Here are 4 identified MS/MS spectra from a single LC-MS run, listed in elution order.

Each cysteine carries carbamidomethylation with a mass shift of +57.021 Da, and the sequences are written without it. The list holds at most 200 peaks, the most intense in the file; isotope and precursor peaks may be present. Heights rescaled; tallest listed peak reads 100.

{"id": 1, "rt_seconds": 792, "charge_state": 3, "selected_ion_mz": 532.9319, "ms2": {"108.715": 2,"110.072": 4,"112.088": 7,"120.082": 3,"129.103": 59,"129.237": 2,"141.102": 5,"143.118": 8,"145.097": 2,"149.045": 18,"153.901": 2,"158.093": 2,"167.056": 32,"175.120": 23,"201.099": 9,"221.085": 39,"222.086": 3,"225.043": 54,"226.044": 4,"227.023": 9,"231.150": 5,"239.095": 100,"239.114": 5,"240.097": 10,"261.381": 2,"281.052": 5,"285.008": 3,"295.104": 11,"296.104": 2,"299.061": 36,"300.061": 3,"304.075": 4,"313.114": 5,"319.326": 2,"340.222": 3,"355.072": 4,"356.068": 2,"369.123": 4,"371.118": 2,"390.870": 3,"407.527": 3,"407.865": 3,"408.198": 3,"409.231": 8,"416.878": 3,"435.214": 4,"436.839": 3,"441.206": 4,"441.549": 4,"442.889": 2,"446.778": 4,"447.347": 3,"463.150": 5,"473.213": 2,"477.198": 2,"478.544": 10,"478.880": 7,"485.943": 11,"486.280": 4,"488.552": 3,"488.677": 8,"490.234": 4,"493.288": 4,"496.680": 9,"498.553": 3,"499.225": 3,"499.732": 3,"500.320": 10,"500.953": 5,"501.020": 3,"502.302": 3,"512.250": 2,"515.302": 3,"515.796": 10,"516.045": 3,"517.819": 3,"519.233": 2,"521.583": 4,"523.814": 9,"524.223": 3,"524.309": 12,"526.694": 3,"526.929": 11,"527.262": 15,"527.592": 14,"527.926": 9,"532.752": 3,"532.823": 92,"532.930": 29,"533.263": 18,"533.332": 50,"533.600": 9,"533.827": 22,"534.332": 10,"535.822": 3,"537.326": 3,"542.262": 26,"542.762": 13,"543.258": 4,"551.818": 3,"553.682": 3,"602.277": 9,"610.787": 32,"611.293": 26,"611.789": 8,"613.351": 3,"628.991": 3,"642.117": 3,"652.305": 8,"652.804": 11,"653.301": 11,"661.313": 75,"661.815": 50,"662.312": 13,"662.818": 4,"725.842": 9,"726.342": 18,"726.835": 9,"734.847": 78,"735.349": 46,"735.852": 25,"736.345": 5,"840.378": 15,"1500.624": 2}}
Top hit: KFTHSRPHSSPCR (prob. 0.99)
Modified residues: only the fixed ones
Precursor error: -0.0 ppm
Explained intensity: 43%
Cleavages seen: 7 of 12
Measured neutral mass: 1595.774 Da
Interpreted peaks:
110.07  imm(H)
112.09  imm(R-NH3)
120.08  imm(F)
158.09  y1-NH3
175.12  y1
407.53  y10³⁺
407.87  y10³⁺ isotope
408.20  y10³⁺ 2nd isotope
473.21  internal FTHS
490.23  y8-NH3²⁺
519.23  y4
526.93  prec-H2O³⁺
527.26  prec-NH3³⁺
527.59  prec-NH3³⁺ isotope
527.93  prec-NH3³⁺ 2nd isotope
532.93  prec³⁺
533.26  prec³⁺ isotope
533.60  prec³⁺ 2nd isotope
542.26  y9²⁺
542.76  y9²⁺ isotope
602.28  y10-NH3²⁺
610.79  y10²⁺
611.29  y10²⁺ isotope
611.79  y10²⁺ 2nd isotope
652.31  y11-H2O²⁺
652.80  y11-NH3²⁺
653.30  y11-NH3²⁺ isotope
661.31  y11²⁺
661.82  y11²⁺ isotope
662.31  y11²⁺ 2nd isotope
662.82  y11²⁺ 3rd isotope
725.84  y12-H2O²⁺
726.34  y12-NH3²⁺
734.85  y12²⁺
735.35  y12²⁺ isotope
735.85  y12²⁺ 2nd isotope
840.38  y7

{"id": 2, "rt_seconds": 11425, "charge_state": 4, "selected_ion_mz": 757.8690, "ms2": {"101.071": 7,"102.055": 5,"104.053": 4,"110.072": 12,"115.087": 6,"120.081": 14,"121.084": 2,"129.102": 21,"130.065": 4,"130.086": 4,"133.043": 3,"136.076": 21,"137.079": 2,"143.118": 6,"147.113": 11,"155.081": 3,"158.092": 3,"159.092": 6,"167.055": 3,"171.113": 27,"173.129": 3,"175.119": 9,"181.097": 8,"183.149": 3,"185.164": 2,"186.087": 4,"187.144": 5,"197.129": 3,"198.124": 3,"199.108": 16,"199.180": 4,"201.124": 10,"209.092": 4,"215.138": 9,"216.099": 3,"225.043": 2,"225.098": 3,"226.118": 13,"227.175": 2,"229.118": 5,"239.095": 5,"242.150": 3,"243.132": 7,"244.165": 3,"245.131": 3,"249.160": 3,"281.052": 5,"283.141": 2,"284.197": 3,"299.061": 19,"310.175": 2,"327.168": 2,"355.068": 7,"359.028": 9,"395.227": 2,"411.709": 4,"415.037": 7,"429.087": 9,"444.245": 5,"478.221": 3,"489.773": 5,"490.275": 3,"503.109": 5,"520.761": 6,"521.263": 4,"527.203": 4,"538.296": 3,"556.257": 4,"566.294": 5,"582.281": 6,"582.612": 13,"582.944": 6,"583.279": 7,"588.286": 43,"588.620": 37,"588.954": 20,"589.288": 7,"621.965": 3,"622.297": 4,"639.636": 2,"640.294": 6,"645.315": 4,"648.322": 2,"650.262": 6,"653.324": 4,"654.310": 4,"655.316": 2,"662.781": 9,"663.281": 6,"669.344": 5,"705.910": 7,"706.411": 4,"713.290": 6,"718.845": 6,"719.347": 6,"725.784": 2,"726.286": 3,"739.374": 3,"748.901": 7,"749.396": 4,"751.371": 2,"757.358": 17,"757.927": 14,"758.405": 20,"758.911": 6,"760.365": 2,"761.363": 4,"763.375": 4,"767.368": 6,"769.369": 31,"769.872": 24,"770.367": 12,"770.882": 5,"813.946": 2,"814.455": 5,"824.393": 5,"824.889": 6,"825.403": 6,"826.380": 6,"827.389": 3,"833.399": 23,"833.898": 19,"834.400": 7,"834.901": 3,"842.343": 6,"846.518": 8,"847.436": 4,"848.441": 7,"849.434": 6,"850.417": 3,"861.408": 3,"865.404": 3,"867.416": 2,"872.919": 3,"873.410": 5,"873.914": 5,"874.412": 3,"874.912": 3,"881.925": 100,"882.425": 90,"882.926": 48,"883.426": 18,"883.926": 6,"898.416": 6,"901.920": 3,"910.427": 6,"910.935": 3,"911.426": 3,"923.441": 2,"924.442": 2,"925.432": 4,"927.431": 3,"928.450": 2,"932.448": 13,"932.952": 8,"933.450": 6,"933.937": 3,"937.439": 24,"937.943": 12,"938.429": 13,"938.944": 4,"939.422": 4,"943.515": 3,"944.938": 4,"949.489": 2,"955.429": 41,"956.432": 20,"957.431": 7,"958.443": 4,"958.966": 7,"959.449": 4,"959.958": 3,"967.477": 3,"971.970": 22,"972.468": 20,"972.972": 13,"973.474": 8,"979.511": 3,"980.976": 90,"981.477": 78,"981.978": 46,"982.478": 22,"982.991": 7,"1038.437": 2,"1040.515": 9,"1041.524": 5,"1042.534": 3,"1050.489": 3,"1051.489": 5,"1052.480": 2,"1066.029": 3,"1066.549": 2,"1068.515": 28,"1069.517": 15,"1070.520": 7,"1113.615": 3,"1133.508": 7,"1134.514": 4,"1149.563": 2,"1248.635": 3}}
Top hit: IESVHSNMGLPTPQTFRPWSLNSNCR (prob. 0.99)
Modified residues: only the fixed ones
Precursor error: +0.8 ppm
Explained intensity: 67%
Cleavages seen: 18 of 25
Measured neutral mass: 3027.447 Da
Interpreted peaks:
101.07  imm(Q)
102.06  imm(E)
104.05  imm(M)
110.07  imm(H)
120.08  imm(F)
121.08  imm(F) isotope
133.04  imm(C(cam))
143.12  internal GL-CO
158.09  y1-NH3
159.09  imm(W)
171.11  internal GL
173.13  internal SL-CO
175.12  y1
181.10  internal PT-H2O
198.12  internal PQ-CO
199.11  internal PT
201.12  internal SL
215.14  a2
225.10  y3²⁺
226.12  internal PQ
243.13  b2
327.17  b6²⁺
478.22  b9²⁺
538.30  a5
566.29  b5
588.29  y14³⁺
588.62  y14³⁺ isotope
588.95  y14³⁺ 2nd isotope
589.29  y14³⁺ 3rd isotope
621.97  y15³⁺
622.30  y15³⁺ isotope
645.32  y10²⁺
650.26  y5
653.32  b6
718.85  y11²⁺
719.35  y11²⁺ isotope
739.37  a7
760.37  y12-H2O²⁺
767.37  b7
769.37  y12²⁺
769.87  y12²⁺ isotope
770.37  y12²⁺ 2nd isotope
824.39  y13-H2O²⁺
824.89  y13-NH3²⁺
833.40  y13²⁺
833.90  y13²⁺ isotope
834.40  y13²⁺ 2nd isotope
834.90  y13²⁺ 3rd isotope
867.42  y22³⁺
872.92  y14-H2O²⁺
873.41  y14-NH3²⁺
873.91  y14-NH3²⁺ isotope
874.41  y14-NH3²⁺ 2nd isotope
874.91  y14-NH3²⁺ 3rd isotope
881.93  y14²⁺
882.43  y14²⁺ isotope
882.93  y14²⁺ 2nd isotope
883.43  y14²⁺ 3rd isotope
898.42  b8
923.44  y15-H2O²⁺
927.43  a9
932.45  y15²⁺
932.95  y15²⁺ isotope
933.45  y15²⁺ 2nd isotope
955.43  b9
956.43  b9 isotope
957.43  b9 2nd isotope
971.97  y16-H2O²⁺
972.47  y16-H2O²⁺ isotope
972.97  y16-H2O²⁺ 2nd isotope
973.47  y16-H2O²⁺ 3rd isotope
980.98  y16²⁺
981.48  y16²⁺ isotope
981.98  y16²⁺ 2nd isotope
982.48  y16²⁺ 3rd isotope
1040.52  a10
1041.52  a10 isotope
1042.53  a10 2nd isotope
1051.49  b10-NH3
1066.03  y18²⁺
1068.52  b10
1069.52  b10 isotope
1070.52  b10 2nd isotope
1133.51  y9
1134.51  y9 isotope

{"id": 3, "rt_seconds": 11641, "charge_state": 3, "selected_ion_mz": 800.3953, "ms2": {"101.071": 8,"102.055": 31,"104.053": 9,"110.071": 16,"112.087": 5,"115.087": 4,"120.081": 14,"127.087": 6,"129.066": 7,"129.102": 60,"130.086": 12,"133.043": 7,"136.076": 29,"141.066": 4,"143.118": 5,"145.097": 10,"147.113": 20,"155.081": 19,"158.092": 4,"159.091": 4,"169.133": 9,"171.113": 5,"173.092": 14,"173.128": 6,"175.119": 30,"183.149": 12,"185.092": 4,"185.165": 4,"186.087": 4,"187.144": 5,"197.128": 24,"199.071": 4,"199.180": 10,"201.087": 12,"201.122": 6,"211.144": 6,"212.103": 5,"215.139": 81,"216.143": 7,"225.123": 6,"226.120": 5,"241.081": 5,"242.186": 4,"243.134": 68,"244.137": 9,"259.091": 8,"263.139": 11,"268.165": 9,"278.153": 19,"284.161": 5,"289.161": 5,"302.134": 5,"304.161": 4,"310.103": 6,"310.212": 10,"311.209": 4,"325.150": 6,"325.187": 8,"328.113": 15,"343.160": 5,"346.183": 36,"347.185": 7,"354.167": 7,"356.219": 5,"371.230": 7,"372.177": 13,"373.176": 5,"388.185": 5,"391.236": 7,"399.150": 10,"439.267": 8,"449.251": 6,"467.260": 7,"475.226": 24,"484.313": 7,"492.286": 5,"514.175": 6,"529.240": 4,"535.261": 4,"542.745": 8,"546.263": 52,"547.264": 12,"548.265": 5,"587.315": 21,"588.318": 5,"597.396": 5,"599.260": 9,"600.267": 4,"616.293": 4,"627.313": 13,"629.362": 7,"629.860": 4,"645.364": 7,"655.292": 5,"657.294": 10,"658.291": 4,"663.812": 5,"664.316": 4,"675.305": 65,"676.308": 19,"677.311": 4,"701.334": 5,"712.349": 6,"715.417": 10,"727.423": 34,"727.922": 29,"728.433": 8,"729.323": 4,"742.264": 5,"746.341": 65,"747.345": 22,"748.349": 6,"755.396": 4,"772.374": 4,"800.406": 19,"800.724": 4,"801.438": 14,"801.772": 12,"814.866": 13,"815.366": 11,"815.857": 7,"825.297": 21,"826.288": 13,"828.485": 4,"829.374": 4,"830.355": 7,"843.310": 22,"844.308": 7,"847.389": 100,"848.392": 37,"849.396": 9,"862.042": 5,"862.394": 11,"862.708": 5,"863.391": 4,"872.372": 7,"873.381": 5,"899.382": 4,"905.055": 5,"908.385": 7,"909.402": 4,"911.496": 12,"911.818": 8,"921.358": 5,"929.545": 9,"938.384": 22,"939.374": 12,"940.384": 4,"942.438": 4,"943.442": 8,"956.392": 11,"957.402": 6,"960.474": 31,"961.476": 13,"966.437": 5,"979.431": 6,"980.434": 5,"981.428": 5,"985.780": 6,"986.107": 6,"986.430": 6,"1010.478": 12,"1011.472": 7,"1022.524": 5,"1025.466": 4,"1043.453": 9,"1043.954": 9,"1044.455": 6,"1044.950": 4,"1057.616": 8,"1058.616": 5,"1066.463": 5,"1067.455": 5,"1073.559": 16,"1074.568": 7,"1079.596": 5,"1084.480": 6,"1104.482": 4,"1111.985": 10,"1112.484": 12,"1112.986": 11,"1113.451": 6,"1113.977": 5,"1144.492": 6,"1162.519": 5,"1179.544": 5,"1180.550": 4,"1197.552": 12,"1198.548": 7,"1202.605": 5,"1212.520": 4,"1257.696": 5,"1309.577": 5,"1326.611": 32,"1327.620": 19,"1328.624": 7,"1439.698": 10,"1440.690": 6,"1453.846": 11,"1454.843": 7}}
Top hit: (-17.03)-QSEADNNTLKLELITAEAEGNR (prob. 0.99)
Modified residues: cyclisation to pyroglutamate on the N-terminus
Precursor error: +1.2 ppm
Explained intensity: 54%
Cleavages seen: 19 of 21
Measured neutral mass: 2398.164 Da
Interpreted peaks:
101.07  imm(Q)
102.06  imm(E)
112.09  imm(R-NH3)
145.10  internal TA-CO
155.08  internal TA-H2O
158.09  y1-NH3
173.09  internal TA
175.12  y1
187.14  internal TL-CO
197.13  internal TL-H2O
199.07  b2
201.09  internal EA
215.14  internal TL
216.14  internal TL isotope
225.12  internal LE-H2O
242.19  internal LK
243.13  internal LE
244.14  internal LE isotope
289.16  y2
302.13  internal TAE
310.10  b3-H2O
328.11  b3
346.18  y3
347.19  y3 isotope
356.22  internal LEL
371.23  internal KLE
399.15  b4
475.23  y4
484.31  internal LKLE
514.18  b5
529.24  y5-NH3
542.75  b10²⁺
546.26  y5
547.26  y5 isotope
548.27  y5 2nd isotope
655.29  b12-NH3²⁺
657.29  y6-H2O
663.81  b12²⁺
664.32  b12²⁺ isotope
675.31  y6
676.31  y6 isotope
677.31  y6 2nd isotope
729.32  y7-NH3
742.26  b7
746.34  y7
747.35  y7 isotope
748.35  y7 2nd isotope
825.30  b8-H2O
826.29  b8-NH3
829.37  y8-H2O
830.36  y8-NH3
843.31  b8
844.31  b8 isotope
847.39  y8
848.39  y8 isotope
849.40  y8 2nd isotope
938.38  b9-H2O
939.37  b9-NH3
940.38  b9-NH3 isotope
943.44  y9-NH3
956.39  b9
957.40  b9 isotope
960.47  y9
961.48  y9 isotope
1073.56  y10
1074.57  y10 isotope
1084.48  b10
1202.61  y11
1309.58  b12-NH3
1326.61  b12
1327.62  b12 isotope
1328.62  b12 2nd isotope
1439.70  b13
1440.69  b13 isotope

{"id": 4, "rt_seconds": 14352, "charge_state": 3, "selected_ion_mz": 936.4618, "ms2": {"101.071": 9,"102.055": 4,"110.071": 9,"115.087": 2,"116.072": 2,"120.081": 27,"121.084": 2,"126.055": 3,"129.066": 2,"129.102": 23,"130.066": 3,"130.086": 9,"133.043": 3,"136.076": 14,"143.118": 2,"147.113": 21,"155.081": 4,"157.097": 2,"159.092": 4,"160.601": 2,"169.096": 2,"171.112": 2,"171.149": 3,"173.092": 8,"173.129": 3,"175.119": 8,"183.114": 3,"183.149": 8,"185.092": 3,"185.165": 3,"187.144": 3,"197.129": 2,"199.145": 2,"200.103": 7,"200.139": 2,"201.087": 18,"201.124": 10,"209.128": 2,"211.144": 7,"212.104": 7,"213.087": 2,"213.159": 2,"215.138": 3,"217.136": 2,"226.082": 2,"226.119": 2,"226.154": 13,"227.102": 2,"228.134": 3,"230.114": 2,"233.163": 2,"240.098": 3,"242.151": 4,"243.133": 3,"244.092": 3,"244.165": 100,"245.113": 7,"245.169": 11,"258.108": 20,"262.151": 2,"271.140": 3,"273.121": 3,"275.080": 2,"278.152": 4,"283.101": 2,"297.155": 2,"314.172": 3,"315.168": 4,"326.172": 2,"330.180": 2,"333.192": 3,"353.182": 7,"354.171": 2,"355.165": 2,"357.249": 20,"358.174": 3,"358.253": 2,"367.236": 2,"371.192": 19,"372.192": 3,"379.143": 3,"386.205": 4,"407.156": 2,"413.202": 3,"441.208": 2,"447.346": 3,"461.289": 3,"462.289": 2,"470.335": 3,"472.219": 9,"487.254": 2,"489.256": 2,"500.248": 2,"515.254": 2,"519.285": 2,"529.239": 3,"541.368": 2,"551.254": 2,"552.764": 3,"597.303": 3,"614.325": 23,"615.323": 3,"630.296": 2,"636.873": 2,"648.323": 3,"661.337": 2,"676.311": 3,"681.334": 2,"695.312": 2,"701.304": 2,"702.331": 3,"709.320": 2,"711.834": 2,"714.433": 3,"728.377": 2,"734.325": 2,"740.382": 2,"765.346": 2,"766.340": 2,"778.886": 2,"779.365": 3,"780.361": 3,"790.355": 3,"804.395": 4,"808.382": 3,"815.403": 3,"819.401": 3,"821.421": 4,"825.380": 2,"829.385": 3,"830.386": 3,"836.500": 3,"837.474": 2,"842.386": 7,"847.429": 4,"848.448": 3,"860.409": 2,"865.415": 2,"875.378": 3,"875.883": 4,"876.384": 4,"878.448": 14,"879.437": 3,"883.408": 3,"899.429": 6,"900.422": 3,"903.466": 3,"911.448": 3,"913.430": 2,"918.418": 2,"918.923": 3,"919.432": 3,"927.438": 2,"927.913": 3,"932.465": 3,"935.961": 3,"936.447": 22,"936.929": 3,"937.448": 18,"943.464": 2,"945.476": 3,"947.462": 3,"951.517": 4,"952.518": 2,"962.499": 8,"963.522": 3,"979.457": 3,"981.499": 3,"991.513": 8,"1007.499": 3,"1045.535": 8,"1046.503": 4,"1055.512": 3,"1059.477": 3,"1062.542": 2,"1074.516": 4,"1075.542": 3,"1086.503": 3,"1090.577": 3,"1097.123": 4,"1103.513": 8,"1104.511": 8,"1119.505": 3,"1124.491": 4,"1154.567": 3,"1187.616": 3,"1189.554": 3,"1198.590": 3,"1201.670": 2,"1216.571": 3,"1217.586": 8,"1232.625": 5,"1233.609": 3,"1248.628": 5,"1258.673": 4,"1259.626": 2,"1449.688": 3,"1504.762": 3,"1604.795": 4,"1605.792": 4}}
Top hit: QELPPYNGFGLVEDSAQNCFALIPK (prob. 0.90)
Modified residues: only the fixed ones
Precursor error: -0.0 ppm
Explained intensity: 43%
Cleavages seen: 12 of 24
Measured neutral mass: 2806.364 Da
Interpreted peaks:
101.07  a1
102.06  imm(E)
120.08  imm(F)
121.08  imm(F) isotope
129.10  y1-H2O
130.09  y1-NH3
133.04  imm(C(cam))
136.08  imm(Y)
143.12  internal GL-CO
147.11  y1
171.11  internal GL
183.15  internal LP-CO
185.17  internal LV-CO
200.10  internal AQ
211.14  internal LP
213.16  internal LV
215.14  internal EL-CO
226.15  y2-H2O
230.11  a2
240.10  b2-H2O
243.13  internal EL
244.17  y2
245.17  y2 isotope
258.11  b2
275.08  internal NC
353.18  b3-H2O
357.25  y3
358.17  internal PPY
358.25  y3 isotope
371.19  b3
372.19  b3 isotope
379.14  internal CFA
470.34  y4
472.22  internal PPYN
529.24  internal PPYNG
541.37  y5
676.31  internal PPYNGF
825.38  b7-NH3
899.43  b8
945.48  y8-NH3
1046.50  b9
1090.58  y9
1103.51  b10
1104.51  b10 isotope
1198.59  b11-H2O
1248.63  y11

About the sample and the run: Taxon: Homo sapiens. Sample conditions: material: ejaculated spermatozoa. Peptides were produced with trypsin as the protease. The fragments were produced by HCD.